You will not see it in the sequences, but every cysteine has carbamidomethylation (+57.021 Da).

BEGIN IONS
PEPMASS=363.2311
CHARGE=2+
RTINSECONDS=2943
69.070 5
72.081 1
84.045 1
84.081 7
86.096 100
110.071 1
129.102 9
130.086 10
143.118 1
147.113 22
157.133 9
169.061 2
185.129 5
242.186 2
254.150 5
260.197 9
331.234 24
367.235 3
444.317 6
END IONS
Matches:
#1 [Gln->pyro-Glu]-QGLIALK (prob. 0.50)
#2 [Gln->pyro-Glu]-QGIIALK (prob. 0.50)
Measured neutral mass: 724.448 Da
Assignments (top candidate): a1 = 84.045, immonium K-NH3 = 84.081, immonium L/I = 86.096, y1-H2O = 129.102, y1-NH3 = 130.086, y1 = 147.113, int IA-CO = 157.133, b2 = 169.061, int IA = 185.129, y2-H2O = 242.186, a3 = 254.150, y2 = 260.197, y3 = 331.234, y4 = 444.317

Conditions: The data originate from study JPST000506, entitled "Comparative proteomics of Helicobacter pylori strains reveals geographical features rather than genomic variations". Bacterial cell lysates digested with trypsin, with phosphopeptide analysis; LC-MS/MS on Q Exactive and TripleTOF 5600 instruments. Recorded for this sample: organism: Helicobacter pylori. The sample was digested using trypsin.